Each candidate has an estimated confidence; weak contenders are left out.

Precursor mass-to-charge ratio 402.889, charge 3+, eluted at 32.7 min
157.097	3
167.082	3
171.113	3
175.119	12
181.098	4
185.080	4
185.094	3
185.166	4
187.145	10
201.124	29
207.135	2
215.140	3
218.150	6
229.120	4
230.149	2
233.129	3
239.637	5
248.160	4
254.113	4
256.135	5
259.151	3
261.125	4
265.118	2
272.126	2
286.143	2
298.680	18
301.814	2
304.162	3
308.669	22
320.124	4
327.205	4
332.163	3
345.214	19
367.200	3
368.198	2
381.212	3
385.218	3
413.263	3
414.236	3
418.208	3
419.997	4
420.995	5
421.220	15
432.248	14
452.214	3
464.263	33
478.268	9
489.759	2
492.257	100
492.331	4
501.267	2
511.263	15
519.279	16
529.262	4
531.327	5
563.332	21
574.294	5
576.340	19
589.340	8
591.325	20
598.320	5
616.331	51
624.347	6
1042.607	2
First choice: RTYAVPSSPTK [99%]
Elemental formula: C53H87N15O17
Intensity explained: 61%
Bond coverage: 7 of 10
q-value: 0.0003
Protein match: Thiazole synthase (thiG, O67926)
Protein positions: 251-261
Species: Aquifex aeolicus
Ions assigned:
157.097 internal-PS-28
167.082 internal-PS-18
171.113 internal-AV
185.094 internal-PS
230.149 y2-18
248.160 y2
254.113 internal-PSS-18
265.118 internal-TY
272.126 internal-PSS
286.143 internal-SPT
308.669 y6^2
327.205 y3-18
345.214 y3
414.236 y4-18
421.220 b3
432.248 y4
464.263 a4
492.257 b4
501.267 y5-18
519.279 y5
563.332 a5
574.294 b5-17
591.325 b5
598.320 y6-18
616.331 y6

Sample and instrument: The biological material was derived from Aquifex aeolicus. Sample conditions: strain: VF5; material: cells; medium: SME mineral medium with H2/CO2 and thiosulfate; time: late exponential phase; extract: soluble fraction. Enzyme used for proteolysis: trypsin. For these measurements the instrument was Q Exactive and fragmentation was done by HCD.